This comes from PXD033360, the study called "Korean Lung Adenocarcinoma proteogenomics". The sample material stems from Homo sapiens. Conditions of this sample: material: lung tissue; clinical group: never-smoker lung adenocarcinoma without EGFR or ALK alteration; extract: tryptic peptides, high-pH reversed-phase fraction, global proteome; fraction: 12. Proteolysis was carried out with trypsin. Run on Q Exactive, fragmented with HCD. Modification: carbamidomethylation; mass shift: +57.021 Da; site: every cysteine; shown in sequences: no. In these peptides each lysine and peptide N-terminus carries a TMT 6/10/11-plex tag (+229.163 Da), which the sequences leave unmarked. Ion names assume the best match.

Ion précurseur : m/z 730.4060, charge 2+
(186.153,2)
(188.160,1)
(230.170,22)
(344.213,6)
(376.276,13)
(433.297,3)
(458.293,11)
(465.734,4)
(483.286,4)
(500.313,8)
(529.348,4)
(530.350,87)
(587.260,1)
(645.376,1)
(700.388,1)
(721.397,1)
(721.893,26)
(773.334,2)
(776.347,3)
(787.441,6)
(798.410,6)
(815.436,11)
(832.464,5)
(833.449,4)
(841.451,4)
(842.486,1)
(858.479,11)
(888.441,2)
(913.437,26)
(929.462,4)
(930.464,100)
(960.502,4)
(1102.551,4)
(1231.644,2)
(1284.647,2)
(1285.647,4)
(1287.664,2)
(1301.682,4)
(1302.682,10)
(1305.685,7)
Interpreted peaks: y1 +K at 376.276 | y2 +G at 433.297 | y3 +P at 530.350 | y4 +D at 645.376 | y6 +WE at 960.502 | b1 +N at 344.213 | b2 +R at 500.313 | b4 +WE at 815.436 | b5 +D at 930.464 | b5^2 at 465.734 | b2-NH3 at 483.286 | b4-NH3 at 798.410 | b5-NH3 at 913.437 | a4 at 787.441 | parent-H2O^2 at 721.397 | parent-NH3^2 at 721.893 | internal-RWED at 587.260 | cleaved tag at 230.170
Sequences that fit:
1. NRWEDPGK (0.99)
Formula: C59[13C]8H104N16[15N]2O18; Calculated monoisotopic mass: 1458.7985 Da; Precursor mass error: -0.7 ppm; Share of listed intensity explained: 79%; Cleavages seen: 6 of 7; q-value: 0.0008; Source protein: Complement C3 (C3, P01024); Location: 1218-1225; Species: Homo sapiens; Observed mass: 1458.797 Da